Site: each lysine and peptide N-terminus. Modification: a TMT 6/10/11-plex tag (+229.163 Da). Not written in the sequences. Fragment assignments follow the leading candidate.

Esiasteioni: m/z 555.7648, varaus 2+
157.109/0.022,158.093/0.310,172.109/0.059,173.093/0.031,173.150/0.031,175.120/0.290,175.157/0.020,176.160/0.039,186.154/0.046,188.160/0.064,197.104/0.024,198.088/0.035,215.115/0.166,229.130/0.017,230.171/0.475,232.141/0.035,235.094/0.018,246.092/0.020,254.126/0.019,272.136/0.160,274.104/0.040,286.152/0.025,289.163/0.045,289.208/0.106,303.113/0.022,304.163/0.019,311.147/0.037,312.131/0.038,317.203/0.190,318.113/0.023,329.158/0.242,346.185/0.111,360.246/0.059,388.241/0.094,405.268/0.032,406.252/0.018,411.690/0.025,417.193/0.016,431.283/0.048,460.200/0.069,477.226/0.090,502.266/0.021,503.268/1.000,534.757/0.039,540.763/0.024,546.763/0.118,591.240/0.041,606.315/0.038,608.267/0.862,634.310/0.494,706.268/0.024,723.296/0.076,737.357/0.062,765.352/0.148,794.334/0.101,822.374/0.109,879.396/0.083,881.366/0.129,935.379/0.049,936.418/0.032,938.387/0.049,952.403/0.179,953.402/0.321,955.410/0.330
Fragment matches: 175.12 (y1 +R), 232.14 (y2 +G), 289.16 (y3 +G), 346.19 (y4 +G), 477.23 (y5 +M), 608.27 (y6 +M), 723.30 (y7 +D), 794.33 (y8 +A), 317.20 (b1 +S), 388.24 (b2 +A), 503.27 (b3 +D), 634.31 (b4 +M), 765.35 (b5 +M), 822.37 (b6 +G), 879.40 (b7 +G), 936.42 (b8 +G), 157.11 (y1-18), 158.09 (y1-17), 215.12 (y2-17), 272.14 (y3-17), 329.16 (y4-17), 460.20 (y5-17), 591.24 (y6-17), 706.27 (y7-17), 289.21 (a1), 360.25 (a2), 606.32 (a4), 737.36 (a5), 546.76 (precursor-18^2), 246.09 (int(MGG)), 303.11 (int(MGGG)), 318.11 (int(ADM)), 230.17 (tag ion)
Top candidate: SADMMGGGR [99%]
PTMs: only the fixed ones | Calculated monoisotopic mass: 1109.5161 Da | From protein: AFG3 like matrix AAA peptidase subunit 2, isoform A (Afg3l2, Q8T4G5) | Position in protein: 291-299 | Species: Drosophila melanogaster

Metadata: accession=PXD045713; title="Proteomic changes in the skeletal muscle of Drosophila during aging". This sample is of Drosophila melanogaster origin. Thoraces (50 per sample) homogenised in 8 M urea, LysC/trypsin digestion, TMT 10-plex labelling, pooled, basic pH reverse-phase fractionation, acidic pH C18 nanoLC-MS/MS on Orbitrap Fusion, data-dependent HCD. Experimental condition: run type: fraction series; strain: w1118; material: thorax (skeletal muscle), male; mixed conditions: age 1 week and 8 weeks; fraction: 12. Proteolysis was carried out with trypsin. Recorded with HCD fragmentation (instrument: Orbitrap Fusion).